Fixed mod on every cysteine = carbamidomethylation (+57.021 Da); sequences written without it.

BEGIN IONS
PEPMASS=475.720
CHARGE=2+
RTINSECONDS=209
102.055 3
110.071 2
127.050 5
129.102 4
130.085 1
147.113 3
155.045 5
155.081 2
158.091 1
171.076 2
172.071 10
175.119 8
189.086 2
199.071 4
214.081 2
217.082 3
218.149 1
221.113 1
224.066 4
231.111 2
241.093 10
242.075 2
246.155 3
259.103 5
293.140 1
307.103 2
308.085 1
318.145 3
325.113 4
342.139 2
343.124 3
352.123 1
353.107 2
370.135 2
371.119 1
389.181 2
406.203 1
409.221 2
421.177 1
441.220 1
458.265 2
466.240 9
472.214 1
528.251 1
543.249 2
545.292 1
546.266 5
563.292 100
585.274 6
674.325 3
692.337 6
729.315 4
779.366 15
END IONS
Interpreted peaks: y1 +R (175.119); y2 +A (246.155); y3 +Y (409.221); y4 +G (466.240); y5 +P (563.292); y6 +E (692.337); y7 +S (779.366); b2 +GN (172.071); b3 +S (259.103); y1-NH3 (158.091); y5-NH3 (546.266); y6-H2O (674.325); b2-NH3 (155.045); b3-H2O (241.093); b3-NH3 (242.075); b4-H2O (370.135); b4-NH3 (371.119); a3 (231.111); int. PG (155.081); int. SE-CO (189.086); int. SE-H2O (199.071); int. SE (217.082); int. PGY (318.145); int. PGYA (389.181); E immonium (102.055)
First choice: GNSEPGYAR
Match probability: 0.99
Modified residues: none | Intensity explained: 76% | Backbone bonds with an ion: 7 of 8 | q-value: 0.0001 | Precursor neutral mass: 949.425 Da

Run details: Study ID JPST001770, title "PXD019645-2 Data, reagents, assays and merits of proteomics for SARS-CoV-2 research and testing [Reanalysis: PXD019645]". Protein cleavage by trypsin. Acquisition instrument: Orbitrap Fusion Lumos.